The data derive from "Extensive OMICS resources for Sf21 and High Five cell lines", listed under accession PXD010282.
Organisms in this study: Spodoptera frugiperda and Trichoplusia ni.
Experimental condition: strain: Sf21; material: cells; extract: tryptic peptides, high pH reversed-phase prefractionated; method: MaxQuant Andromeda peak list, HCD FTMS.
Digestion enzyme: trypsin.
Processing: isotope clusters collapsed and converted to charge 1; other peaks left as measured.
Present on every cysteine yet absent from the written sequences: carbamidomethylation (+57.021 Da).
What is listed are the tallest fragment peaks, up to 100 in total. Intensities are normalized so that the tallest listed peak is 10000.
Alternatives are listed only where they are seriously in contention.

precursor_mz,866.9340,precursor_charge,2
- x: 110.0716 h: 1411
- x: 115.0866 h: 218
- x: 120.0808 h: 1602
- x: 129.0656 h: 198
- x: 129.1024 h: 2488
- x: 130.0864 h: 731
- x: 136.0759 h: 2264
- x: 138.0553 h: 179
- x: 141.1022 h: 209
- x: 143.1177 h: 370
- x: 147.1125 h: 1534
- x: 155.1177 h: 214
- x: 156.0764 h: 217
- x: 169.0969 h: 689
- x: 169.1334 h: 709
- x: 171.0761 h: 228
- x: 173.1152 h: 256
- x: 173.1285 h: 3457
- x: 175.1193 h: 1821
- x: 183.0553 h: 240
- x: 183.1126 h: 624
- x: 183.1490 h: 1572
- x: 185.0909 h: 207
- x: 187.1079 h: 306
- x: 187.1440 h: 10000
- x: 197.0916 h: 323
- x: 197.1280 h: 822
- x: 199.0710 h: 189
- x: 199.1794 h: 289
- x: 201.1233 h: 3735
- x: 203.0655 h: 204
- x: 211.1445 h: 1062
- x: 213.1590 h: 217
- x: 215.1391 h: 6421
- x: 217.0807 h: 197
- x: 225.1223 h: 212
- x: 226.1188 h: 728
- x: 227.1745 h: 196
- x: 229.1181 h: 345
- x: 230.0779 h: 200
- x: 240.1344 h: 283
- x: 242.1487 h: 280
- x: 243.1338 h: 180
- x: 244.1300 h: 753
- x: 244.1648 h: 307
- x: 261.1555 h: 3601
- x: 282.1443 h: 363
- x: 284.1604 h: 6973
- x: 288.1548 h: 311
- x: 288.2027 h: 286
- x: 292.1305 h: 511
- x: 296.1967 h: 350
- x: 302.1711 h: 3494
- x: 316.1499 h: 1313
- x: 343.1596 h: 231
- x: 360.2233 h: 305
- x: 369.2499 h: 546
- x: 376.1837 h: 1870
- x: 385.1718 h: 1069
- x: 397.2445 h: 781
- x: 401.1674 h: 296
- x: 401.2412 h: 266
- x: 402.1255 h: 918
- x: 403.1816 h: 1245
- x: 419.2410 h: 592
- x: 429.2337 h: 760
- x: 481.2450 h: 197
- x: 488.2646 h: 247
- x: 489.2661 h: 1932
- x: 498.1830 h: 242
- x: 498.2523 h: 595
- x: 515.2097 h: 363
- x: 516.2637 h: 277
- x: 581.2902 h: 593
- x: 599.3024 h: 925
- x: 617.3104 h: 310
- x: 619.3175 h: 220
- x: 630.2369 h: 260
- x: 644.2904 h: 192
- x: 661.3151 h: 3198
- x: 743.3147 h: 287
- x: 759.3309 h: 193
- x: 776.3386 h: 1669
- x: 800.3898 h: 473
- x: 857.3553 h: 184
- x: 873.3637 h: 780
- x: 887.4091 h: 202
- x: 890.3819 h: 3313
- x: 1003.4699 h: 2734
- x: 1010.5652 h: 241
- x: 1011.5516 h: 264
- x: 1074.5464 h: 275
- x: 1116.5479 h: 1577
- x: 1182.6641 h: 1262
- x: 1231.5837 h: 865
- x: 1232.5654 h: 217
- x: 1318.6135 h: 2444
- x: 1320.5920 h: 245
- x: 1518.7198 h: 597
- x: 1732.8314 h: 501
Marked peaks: 147.1125 y1, 261.1555 y2, 376.1837 y3, 489.2661 y4, 661.3151 y6, 776.3386 y7, 890.3819 y8, 1003.4699 y9, 1116.5479 y10, 1231.5837 y11, 1318.6135 y12, 1518.7198 y14, 215.1391 b2, 302.1711 b3, 617.3104 b6, 129.1024 y1-H2O, 130.0864 y1-NH3, 244.1300 y2-NH3, 644.2904 y6-NH3, 873.3637 y8-NH3, 197.1280 b2-H2O, 284.1604 b3-H2O, 397.2445 b4-H2O, 599.3024 b6-H2O, 187.1440 a2, 173.1285 internal LS-CO, 183.1126 internal LS-H2O, 199.1794 internal II-CO, 201.1233 internal LS, 203.0655 internal SD, 227.1745 internal II, 229.1181 internal DI, 230.0779 internal ND, 288.1548 internal SIS, 316.1499 internal ISD, 343.1596 internal IND, 401.1674 internal DGDL, 401.2412 internal LSIS, 402.1255 internal NDGD, 403.1816 internal SISD, 429.2337 internal ISDI
Best match: TLSISDIINDGDLDNK
ID confidence: very high
Molecular formula: C72H121N19O30
Calculated monoisotopic mass: 1731.8527 Da
Error: +0.4 ppm
Matched intensity: 72%
Backbone bonds with an ion: 13 of 15
Observed mass: 1731.853 Da
Order not fixed by the main ion series: T1-L2, G11-D12